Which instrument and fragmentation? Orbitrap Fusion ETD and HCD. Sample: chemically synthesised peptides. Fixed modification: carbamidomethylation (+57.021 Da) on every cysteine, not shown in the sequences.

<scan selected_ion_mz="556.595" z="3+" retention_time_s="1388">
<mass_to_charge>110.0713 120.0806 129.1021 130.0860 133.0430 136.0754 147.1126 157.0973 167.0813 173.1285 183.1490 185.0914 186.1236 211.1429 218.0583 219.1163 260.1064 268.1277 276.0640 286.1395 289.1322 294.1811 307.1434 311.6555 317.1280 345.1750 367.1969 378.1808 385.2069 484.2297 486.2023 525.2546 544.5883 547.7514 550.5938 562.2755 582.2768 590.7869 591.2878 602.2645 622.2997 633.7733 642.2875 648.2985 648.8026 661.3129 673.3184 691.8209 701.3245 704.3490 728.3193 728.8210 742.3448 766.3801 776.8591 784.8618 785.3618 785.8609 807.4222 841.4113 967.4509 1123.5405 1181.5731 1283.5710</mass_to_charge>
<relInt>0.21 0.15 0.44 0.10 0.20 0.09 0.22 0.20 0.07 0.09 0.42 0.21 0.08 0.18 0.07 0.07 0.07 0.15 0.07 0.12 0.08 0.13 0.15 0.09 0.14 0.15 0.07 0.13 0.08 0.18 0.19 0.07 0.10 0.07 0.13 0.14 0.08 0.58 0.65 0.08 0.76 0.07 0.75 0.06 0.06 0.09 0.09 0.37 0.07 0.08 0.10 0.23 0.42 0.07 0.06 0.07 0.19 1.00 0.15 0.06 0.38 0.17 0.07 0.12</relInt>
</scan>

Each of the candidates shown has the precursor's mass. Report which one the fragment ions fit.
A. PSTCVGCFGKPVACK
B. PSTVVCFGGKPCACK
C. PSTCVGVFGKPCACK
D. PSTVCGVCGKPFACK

Chosen: D (PSTVCGVCGKPFACK). Tally of matched b and y ions: 12 for A, 11 for B, 14 for C and 21 for D.

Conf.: high
Fragment ions: 120.0806 is imm(F), 129.1021 is y1-H2O, 130.0860 is y1-NH3, 133.0430 is imm(C(cam)), 147.1126 is y1, 157.0973 is a2, 167.0813 is b2-H2O, 185.0914 is b2, 186.1236 is int. GK, 218.0583 is int. CG, 219.1163 is int. FA, 260.1064 is int. VC, 268.1277 is b3-H2O, 286.1395 is b3, 289.1322 is y2-H2O, 307.1434 is y2, 311.6555 is y5^2, 317.1280 is int. VCG, 367.1969 is b4-H2O, 378.1808 is y3, 385.2069 is b4, 484.2297 is y8^2, 525.2546 is y4, 550.5938 is precursor-H2O^3, 562.2755 is y10^2, 602.2645 is b6, 622.2997 is y5, 633.7733 is y11-NH3^2, 642.2875 is y11^2, 691.8209 is y12^2, 701.3245 is b7, 742.3448 is y13^2, 776.8591 is y14-H2O^2, 785.8609 is y14^2, 807.4222 is y7, 967.4509 is y8, 1123.5405 is y10, 1283.5710 is y11